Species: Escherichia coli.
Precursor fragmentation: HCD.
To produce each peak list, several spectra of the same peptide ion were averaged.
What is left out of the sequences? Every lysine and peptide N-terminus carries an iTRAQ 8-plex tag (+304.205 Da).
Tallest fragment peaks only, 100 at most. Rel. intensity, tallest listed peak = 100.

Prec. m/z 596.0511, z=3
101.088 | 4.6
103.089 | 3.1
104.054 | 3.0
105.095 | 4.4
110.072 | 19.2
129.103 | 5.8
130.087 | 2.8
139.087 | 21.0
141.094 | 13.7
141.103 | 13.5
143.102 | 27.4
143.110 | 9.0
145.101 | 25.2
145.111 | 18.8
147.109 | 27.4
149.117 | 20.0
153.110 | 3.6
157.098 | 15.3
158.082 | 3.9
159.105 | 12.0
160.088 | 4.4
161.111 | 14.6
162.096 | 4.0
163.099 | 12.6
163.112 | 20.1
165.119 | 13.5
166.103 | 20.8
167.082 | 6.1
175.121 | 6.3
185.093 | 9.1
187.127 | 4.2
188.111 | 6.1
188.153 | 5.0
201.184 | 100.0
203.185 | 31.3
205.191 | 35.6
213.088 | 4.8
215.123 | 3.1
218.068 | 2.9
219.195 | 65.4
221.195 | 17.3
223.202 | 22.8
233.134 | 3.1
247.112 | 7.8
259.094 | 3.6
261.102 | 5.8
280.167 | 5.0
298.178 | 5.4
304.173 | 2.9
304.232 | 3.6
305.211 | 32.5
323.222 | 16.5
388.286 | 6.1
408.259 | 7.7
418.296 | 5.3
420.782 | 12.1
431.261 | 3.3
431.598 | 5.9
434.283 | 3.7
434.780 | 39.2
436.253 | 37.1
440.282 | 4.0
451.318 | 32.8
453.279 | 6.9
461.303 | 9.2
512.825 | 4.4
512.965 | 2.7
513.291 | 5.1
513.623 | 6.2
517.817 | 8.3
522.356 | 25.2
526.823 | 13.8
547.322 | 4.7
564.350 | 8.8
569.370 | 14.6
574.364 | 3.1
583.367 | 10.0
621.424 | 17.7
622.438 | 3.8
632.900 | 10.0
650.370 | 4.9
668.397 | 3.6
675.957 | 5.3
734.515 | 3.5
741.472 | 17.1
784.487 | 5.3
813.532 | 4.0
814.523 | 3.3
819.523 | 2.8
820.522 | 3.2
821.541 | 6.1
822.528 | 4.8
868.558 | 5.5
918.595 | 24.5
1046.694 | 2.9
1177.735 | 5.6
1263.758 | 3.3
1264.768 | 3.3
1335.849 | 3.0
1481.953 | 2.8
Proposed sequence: MKPSIVAK [high]
Share of listed intensity explained: 25%
Bonds covered: 7 of 7
Protein match: Peptide chain release factor RF1 (prfA, P0A7I0)
Protein's organism: Escherichia coli
Order taken from the database: none
Matched peaks: 451.318 = y1, 522.356 = y2, 621.424 = y3, 734.515 = y4, 821.541 = y5, 918.595 = y6, 675.957 = y7++, 436.253 = b1, 868.558 = b2, 434.780 = b2++, 526.823 = b4++, 583.367 = b5++, 632.900 = b6++, 1335.849 = b7, 517.817 = b4-H2O++, 574.364 = b5-H2O++, 408.259 = a1, 280.167 = internal-PSI-H2O, 298.178 = internal-PSI, 104.054 = imm. M, 305.211 = tag ion